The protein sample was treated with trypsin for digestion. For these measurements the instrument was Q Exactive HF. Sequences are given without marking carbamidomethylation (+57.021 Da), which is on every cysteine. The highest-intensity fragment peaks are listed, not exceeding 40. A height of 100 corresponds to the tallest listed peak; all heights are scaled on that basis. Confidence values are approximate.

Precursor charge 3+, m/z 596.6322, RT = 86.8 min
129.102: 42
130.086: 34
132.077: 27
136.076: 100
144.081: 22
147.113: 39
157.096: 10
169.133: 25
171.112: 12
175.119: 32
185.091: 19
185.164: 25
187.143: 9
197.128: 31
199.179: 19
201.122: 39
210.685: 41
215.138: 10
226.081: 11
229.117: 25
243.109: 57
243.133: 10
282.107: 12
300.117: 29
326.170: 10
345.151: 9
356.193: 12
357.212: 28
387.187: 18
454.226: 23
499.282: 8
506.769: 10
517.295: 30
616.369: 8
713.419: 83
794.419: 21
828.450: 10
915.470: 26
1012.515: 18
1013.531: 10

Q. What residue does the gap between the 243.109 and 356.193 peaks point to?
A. The gap comes to 113.084. The residue that fits is leucine or isoleucine (L/I), residue mass 113.084.

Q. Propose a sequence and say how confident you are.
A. NQLGTDFPSDPVEQLK
Probability: 99%
Also possible: nothing close

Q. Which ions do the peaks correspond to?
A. y6 713.419, b2 243.109, y1-H2O 129.102, y1 147.113, y1-NH3 130.086, y4 517.295, internal PSD 300.117, y6++ 357.212, y8 915.470, internal PVEQ 454.226, y9 1012.515, internal LGTD 387.187, internal PSD-H2O 282.107, b3 356.193, b2-NH3 226.081, y9++ 506.769, y9 iso1 1013.531, y7 828.450, internal PVE 326.170, y5 616.369, y4-H2O 499.282

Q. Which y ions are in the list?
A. y1, y4, y5, y6, y7, y8 and y9.

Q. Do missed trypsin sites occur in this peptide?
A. Zero.